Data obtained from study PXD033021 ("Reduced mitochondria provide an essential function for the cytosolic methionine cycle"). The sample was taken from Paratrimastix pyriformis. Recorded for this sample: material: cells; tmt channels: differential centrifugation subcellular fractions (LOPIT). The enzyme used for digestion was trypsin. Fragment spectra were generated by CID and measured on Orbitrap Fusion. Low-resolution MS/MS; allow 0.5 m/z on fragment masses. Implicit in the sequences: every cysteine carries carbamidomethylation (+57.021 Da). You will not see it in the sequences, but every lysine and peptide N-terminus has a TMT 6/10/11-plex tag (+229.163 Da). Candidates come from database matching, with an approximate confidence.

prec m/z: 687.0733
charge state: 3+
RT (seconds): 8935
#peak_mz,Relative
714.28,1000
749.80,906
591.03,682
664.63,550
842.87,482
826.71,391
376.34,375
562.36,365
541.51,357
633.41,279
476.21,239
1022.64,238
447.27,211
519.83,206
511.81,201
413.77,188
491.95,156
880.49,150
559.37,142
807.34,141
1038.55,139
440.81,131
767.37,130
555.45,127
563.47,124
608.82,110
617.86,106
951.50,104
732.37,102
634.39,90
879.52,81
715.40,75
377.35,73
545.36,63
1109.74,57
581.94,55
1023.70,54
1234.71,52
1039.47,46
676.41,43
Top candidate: GM[+15.9949]APLPAVVVFVADAK
Estimated confidence: good
Intensity explained: 68%
Bond coverage: 8 of 15
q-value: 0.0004
From protein: Narbonolide/10-deoxymethynolide synthase PikA1 (PAPYR_8948, A0ABQ8U9J5)
Residues: 2341-2356
Residues whose order the peaks leave open: G1-V8
Assigned peaks: 714.28 (b12(2+)); 749.80 (b13(2+)); 591.03 (b10(2+)); 664.63 (b11(2+)); 842.87 (b15(2+)); 376.34 (y1); 562.36 (y3); 541.51 (b9(2+)); 633.41 (y4); 447.27 (y2); 491.95 (b8(2+)); 807.34 (b14(2+)); 563.47 (y3 13C); 732.37 (y5); 634.39 (y4 13C); 879.52 (y6); 377.35 (y1 13C); 545.36 (y3-NH3); 581.94 (b10-H2O(2+))